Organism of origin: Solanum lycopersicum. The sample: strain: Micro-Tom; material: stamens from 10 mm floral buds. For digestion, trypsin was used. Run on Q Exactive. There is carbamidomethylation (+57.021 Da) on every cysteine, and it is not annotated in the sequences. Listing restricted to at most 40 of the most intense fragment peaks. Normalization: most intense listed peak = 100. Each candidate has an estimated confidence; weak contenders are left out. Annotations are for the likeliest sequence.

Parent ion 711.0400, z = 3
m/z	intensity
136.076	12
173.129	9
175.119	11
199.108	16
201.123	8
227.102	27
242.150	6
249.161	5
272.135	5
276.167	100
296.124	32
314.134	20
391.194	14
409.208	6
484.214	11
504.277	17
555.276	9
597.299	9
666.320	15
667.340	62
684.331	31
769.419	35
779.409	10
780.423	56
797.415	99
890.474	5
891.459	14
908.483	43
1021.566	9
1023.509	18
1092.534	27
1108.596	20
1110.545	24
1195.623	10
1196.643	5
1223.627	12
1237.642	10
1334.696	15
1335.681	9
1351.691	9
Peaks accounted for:
y1+ +R: 175.119
y2+ +T: 276.167
y3+ +D: 391.194
y4+ +L: 504.277
y5+ +Y: 667.340
y6+ +L: 780.423
y7+ +Q: 908.483
y8+ +L: 1021.566
y9+ +S: 1108.596
y10+ +E: 1237.642
y11+ +P: 1334.696
b2+ +DR: 272.135
b4+ +PD: 484.214
b5+ +L: 597.299
b6+ +S: 684.331
b7+ +L: 797.415
b9+ +PE: 1023.509
b10+ +S: 1110.545
b11+ +L: 1223.627
b12+ +Q: 1351.691
y7-H2O+: 890.474
y7-NH3+: 891.459
b6-H2O+: 666.320
b7-H2O+: 779.409
b10-H2O+: 1092.534
a7+: 769.419
int LS-CO: 173.129
int PE-CO: 199.108
int LS: 201.123
int PE: 227.102
int LQ: 242.150
int PES-H2O: 296.124
int PES: 314.134
int PESLQ: 555.276
imm(Y): 136.076
Leading candidate: DRPDLSLPESLQLYLDTR (prob. 99%)
PTMs: none; Formula: C93H151N25O32; Calculated monoisotopic mass: 2130.0957 Da; Precursor error: +1.2 ppm; Cleavages seen: 15 of 17; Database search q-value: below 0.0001; Protein match: Eukaryotic translation initiation factor 3 subunit A (A0A3Q7HZS6); Organism: Solanum lycopersicum; Precursor neutral mass: 2130.098 Da